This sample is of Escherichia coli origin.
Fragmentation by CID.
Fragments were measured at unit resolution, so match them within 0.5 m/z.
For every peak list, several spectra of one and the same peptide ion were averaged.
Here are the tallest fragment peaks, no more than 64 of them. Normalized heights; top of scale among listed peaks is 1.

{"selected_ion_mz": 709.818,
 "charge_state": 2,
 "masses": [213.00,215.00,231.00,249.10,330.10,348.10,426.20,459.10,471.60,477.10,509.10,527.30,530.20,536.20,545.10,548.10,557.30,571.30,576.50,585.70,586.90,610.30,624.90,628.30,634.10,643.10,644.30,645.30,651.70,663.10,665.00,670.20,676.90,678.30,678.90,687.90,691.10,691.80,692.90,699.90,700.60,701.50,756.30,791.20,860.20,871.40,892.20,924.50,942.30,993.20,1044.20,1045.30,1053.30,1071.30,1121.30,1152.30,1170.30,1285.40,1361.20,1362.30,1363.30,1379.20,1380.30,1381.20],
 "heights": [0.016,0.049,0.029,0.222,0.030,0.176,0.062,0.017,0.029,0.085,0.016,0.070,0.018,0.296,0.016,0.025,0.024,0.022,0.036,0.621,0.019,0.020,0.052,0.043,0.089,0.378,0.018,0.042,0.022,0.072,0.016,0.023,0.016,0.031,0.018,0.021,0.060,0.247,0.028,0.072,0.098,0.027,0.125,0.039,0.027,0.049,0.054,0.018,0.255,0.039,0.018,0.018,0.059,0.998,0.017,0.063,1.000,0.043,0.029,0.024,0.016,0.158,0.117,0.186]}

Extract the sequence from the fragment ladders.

Taking the precursor at m/z 709.818 with its charge of 2+, we get a neutral mass of 1417.621 Da.

y ions read from the C-terminal end; the starting point is water plus a proton (19.018):
y2 249.10: +230.08 = a gap (could be D + D, or E + T, or M + V, in either order)
y3 348.10: +99.00 = V
y4 477.10: +129.00 = E
y5 548.10: +71.00 = A
y6 663.10: +115.00 = D
y7 791.20: +128.10 = K/Q
y8 892.20: +101.00 = T
y9 993.20: +101.00 = T
Last y -> MH+ (whole peptide): 425.43 = an open gap

b ladder as read from the N-terminus, with a proton (1.007) as the base:
b? 426.20: +425.19 = an open gap
b? 527.30: +101.10 = T
b? 628.30: +101.00 = T
b? 756.30: +128.00 = K/Q
b? 871.40: +115.10 = D
b? 942.30: +70.90 = A
b? 1071.30: +129.00 = E
b? 1170.30: +99.00 = V
b? 1285.40: +115.10 = D
MH+ - H2O - last b ion: 115.22 = D

Sequence with mass gaps: <425.19>TT(K/Q)DAEVDD.

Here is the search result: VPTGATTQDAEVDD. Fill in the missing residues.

VPTGA weighs 425.227, for the gap of 425.19.
Peptide mass: 1417.621 Da (calculated).

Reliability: 99%
Explained peaks: 231.00 (y2-H2O), 249.10 (y2), 330.10 (y3-H2O), 348.10 (y3), 426.20 (b5), 477.10 (y4), 527.30 (b6), 548.10 (y5), 610.30 (b7-H2O), 628.30 (b7), 645.30 (y6-H2O), 663.10 (y6), 700.60 (precursor-H2O++), 756.30 (b8), 791.20 (y7), 871.40 (b9), 892.20 (y8), 942.30 (b10), 993.20 (y9), 1053.30 (b11-H2O), 1071.30 (b11), 1170.30 (b12), 1285.40 (b13)